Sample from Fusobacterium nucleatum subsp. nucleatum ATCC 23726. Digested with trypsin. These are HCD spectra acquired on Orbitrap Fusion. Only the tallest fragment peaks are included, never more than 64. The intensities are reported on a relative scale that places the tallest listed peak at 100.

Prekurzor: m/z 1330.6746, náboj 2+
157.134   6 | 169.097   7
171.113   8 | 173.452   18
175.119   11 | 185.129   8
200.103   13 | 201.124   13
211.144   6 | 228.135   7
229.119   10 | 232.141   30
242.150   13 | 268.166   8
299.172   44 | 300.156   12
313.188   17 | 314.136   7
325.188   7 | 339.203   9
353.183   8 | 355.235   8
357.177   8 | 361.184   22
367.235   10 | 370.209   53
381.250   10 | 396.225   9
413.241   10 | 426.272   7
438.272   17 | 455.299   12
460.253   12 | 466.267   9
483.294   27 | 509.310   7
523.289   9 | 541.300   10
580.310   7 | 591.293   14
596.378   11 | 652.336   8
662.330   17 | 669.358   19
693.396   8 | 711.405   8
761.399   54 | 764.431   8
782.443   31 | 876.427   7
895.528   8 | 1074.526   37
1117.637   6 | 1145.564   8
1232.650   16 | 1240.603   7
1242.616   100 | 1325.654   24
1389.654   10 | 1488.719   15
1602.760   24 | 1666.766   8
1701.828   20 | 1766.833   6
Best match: GIQALLDAIVNYM(ox)PAPTDVAMVEGR
Confidence: very strong
Formula: C116H190N30O37S2
Bond coverage: 21 of 24
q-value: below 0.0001
Source protein: Elongation factor G (fusA, Q8R602)
Organism: Fusobacterium nucleatum
Residues whose order the peaks leave open: G1-I2, N11-Y12, P16-T17
Peak annotations:
- y12, 1242.616
- y7, 761.399
- b4, 370.209
- b3, 299.172
- y10, 1074.526
- b8, 782.443
- y2, 232.141
- b5, 483.294
- y13-CH4SO, 1325.654
- y15-CH4SO, 1602.760
- y3, 361.184
- y16-CH4SO, 1701.828
- int IQA, 313.188
- y6, 662.330
- y14-CH4SO, 1488.719
- y5, 591.293
- int IQ, 242.150
- int LD-CO, 201.124
- int QA, 200.103
- int LDA, 300.156
- y4, 460.253
- a5, 455.299
- b6, 596.378
- y1, 175.119
- int ALLD, 413.241
- y13, 1389.654
- int LD, 229.119
- b5-NH3, 466.267
- b7, 711.405
- y15, 1666.766
- b7-H2O, 693.396
- b9, 895.528
- b8-H2O, 764.431
- int AL, 185.129
- b2, 171.113
- b4-NH3, 353.183
- y11, 1145.564
- int PA, 169.097
- y8, 876.427
- int IQAL, 426.272
- int PTD, 314.136
- int AL-CO, 157.134